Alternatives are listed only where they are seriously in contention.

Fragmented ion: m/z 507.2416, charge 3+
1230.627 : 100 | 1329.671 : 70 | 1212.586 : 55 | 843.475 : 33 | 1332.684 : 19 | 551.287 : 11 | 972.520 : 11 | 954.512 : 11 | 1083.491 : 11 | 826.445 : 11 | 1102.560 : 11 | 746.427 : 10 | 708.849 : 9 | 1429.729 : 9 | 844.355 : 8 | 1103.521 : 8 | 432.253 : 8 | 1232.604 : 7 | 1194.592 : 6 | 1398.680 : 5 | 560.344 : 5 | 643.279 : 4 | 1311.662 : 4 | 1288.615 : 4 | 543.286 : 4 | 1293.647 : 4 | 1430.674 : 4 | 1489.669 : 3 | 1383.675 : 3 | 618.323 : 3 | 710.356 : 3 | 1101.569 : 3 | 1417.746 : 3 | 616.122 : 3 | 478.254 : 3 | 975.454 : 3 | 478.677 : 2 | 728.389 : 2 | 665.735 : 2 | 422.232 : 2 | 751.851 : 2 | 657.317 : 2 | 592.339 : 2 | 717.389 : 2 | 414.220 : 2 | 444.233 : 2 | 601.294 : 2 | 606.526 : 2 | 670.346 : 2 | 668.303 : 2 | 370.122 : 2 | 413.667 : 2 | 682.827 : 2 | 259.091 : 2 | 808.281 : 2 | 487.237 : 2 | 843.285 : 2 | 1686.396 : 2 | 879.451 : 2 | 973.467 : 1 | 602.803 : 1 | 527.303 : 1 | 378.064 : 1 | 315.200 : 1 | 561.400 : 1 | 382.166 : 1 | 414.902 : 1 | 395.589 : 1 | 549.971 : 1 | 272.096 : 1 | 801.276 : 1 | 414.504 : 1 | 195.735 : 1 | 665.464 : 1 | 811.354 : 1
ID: CSVEEEPWKREK, probability 99%
Theoretical neutral mass: 1518.7137 Da
Bond coverage: 9 of 11
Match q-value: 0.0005
Species: Mus musculus
Observed mass: 1518.703 Da
Order taken from the database: R10-K12
Fragment matches: {"259.091": "EE internal", "432.253": "y3", "478.254": "y7-NH3++", "551.287": "y8++", "560.344": "y4", "708.849": "y11++", "746.427": "y5", "826.445": "y6-NH3", "843.475": "y6", "954.512": "y7-H2O", "972.520": "y7", "1101.569": "y8", "1212.586": "y9-H2O", "1230.627": "y9", "1311.662": "y10-H2O", "1329.671": "y10", "1398.680": "y11-H2O"}

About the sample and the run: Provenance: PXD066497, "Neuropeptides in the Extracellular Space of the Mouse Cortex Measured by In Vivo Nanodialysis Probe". The sample was taken from Mus musculus. There was no protease digestion in this experiment. For these measurements the instrument was timsTOF Pro.